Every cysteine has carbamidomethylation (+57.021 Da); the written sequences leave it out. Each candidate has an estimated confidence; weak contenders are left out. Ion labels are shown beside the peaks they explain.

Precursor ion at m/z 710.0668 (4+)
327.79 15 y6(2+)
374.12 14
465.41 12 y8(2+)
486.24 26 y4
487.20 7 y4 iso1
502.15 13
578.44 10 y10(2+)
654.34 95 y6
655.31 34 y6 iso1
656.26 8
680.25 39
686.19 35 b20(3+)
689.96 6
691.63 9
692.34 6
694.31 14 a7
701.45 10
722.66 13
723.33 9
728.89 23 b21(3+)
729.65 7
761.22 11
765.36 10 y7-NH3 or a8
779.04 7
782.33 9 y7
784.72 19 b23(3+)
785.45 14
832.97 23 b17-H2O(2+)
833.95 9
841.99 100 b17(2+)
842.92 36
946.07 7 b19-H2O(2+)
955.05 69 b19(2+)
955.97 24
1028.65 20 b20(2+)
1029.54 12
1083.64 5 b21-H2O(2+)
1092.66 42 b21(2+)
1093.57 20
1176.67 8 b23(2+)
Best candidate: N(deam)GADHLLADAYSGHDGSPEM(ox)QPAPQNK
Est. probability: 75%
Also possible: anything else - 25%

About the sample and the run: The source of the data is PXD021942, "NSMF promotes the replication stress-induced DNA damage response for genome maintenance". Material from Homo sapiens was analysed. Conditions of this sample: strain: HEK293T; material: cell lysate; extract: FLAG-M2 immunoprecipitation, in-gel digest. The sample was digested using trypsin. Measured on Orbitrap Fusion Lumos (CID). Fragment m/z values are accurate only to about 0.5.